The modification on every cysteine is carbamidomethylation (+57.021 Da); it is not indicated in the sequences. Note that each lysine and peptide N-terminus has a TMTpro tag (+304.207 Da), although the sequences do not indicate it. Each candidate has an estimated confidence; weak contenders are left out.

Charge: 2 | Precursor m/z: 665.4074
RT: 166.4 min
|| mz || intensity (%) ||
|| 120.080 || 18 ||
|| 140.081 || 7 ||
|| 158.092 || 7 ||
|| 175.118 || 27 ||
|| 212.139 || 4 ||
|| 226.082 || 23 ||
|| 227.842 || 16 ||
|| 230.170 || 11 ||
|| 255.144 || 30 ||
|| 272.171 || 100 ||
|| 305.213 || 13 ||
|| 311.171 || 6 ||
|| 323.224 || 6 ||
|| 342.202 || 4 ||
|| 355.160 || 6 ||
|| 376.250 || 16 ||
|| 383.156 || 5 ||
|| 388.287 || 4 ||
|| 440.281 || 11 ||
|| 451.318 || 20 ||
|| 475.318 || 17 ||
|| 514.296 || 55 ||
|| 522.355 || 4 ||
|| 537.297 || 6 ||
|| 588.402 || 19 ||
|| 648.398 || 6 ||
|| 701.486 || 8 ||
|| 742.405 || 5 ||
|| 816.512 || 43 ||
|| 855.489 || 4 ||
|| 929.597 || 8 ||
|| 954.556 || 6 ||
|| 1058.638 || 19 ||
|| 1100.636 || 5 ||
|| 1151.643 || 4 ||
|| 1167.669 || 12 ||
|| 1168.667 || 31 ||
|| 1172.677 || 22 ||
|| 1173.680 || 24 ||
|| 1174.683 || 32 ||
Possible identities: {"AVLLDLEPR": "99%"}
Modifications: only the fixed ones
Chemical formula: C54[13C]7H105N13[15N]2O17
Calculated monoisotopic mass: 1328.7988 Da
Error: +1.1 ppm
Explained intensity: 57%
Bonds covered: 8 of 8
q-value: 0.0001
Residues whose order the peaks leave open: none
Interpreted peaks: 272.171 -> y2; 514.296 -> y4; 816.512 -> b5; 255.144 -> y2-NH3; 175.118 -> y1; 1058.638 -> b7; 588.402 -> b3; 475.318 -> b2; 376.250 -> b1; 305.213 -> tag ion; 701.486 -> b4; 929.597 -> b6; 158.092 -> y1-NH3; 954.556 -> y8; 742.405 -> y6; 342.202 -> int. LLD; 855.489 -> y7

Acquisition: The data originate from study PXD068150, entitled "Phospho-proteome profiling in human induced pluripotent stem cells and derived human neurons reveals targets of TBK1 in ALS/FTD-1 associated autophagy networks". Source species: Homo sapiens. Conditions of this sample: method: TMTpro 18-plex, Orbitrap HCD MS2. Proteins were subjected to digestion with trypsin. The method of fragmentation was HCD.